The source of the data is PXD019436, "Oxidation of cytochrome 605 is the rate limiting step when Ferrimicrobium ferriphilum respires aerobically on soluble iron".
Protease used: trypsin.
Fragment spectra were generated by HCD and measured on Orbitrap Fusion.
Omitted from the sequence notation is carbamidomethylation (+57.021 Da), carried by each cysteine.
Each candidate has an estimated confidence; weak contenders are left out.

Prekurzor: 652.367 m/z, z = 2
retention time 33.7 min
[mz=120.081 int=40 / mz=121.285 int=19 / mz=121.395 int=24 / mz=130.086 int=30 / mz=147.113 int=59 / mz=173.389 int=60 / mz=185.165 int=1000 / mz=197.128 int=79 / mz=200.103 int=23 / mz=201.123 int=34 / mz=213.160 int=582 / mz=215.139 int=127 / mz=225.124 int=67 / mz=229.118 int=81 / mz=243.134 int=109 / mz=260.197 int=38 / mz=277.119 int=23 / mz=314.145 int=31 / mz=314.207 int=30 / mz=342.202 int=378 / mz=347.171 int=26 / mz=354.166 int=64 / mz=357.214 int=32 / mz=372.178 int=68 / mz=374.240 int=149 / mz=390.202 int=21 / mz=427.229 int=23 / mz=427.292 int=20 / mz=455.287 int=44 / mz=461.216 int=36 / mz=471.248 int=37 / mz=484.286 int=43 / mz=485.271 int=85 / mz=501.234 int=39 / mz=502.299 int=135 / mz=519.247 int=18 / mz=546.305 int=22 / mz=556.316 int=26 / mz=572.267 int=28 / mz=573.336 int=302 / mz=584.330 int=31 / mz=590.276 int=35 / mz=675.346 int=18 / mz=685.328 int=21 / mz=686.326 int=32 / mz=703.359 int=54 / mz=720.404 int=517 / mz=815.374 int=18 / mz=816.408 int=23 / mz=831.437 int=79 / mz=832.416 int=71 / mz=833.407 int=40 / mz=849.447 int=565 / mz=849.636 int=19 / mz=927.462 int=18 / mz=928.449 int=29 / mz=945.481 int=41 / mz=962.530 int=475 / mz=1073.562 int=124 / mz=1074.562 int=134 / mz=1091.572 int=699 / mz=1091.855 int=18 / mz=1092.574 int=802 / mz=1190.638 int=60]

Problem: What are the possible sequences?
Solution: LVELEFAQNIK - 99%

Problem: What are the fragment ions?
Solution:
m/z 147.11: y1
m/z 260.20: y2
m/z 374.24: y3
m/z 502.30: y4
m/z 573.34: y5
m/z 720.40: y6
m/z 849.45: y7
m/z 962.53: y8
m/z 1091.57: y9
m/z 1190.64: y10
m/z 213.16: b2
m/z 342.20: b3
m/z 455.29: b4
m/z 584.33: b5
m/z 130.09: y1-17
m/z 357.21: y3-17
m/z 484.29: y4-18
m/z 485.27: y4-17
m/z 831.44: y7-18
m/z 832.42: y7-17
m/z 1073.56: y9-18
m/z 185.17: a2
m/z 314.21: a3
m/z 427.29: a4
m/z 200.10: int. AQ
m/z 201.12: int. VE-28
m/z 215.14: int. EL-28
m/z 225.12: int. EL-18
m/z 229.12: int. VE
m/z 243.13: int. EL
m/z 277.12: int. EF
m/z 314.15: int. AQN
m/z 347.17: int. FAQ
m/z 354.17: int. ELE-18
m/z 372.18: int. ELE
m/z 390.20: int. LEF
m/z 427.23: int. AQNI
m/z 461.22: int. FAQN
m/z 471.25: int. VELE
m/z 519.25: int. ELEF
m/z 120.08: immonium F
m/z 1074.56: y9-18 M+1
m/z 1092.57: y9 M+1

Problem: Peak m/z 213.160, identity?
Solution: Peak m/z 213.160 -> b2: the first 2 residues (LV), charge 1+.

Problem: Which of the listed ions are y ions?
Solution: y1, y2, y3, y4, y5, y6, y7, y8, y9 and y10.

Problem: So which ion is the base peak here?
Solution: You are looking at a2 at m/z 185.165, which corresponds to the first 2 residues (LV), charge 1+, minus CO.